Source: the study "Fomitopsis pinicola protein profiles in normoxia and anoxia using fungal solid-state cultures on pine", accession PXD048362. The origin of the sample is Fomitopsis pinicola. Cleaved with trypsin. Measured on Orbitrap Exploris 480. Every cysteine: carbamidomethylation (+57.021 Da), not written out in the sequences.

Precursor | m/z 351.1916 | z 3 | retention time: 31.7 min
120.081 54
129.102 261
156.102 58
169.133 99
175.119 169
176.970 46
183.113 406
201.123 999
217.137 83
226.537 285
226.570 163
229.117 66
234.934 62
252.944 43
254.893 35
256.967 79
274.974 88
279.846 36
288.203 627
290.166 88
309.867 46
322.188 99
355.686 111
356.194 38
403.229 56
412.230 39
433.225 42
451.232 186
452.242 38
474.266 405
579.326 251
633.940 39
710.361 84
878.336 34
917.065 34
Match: EVLMKEFR
Est. probability: 99%
Mass error: -0.2 ppm
Matched intensity: 43%
Bonds covered: 6 of 7
Precursor neutral mass: 1050.553 Da
Peak annotations:
175.119  y_1
322.188  y_2
451.232  y_3
579.326  y_4
290.166  y_4++
710.361  y_5
355.686  y_5++
412.230  y_6++
229.117  b_2
433.225  y_3-H2O
403.229  y_6-H2O++
201.123  a_2
120.081  imm F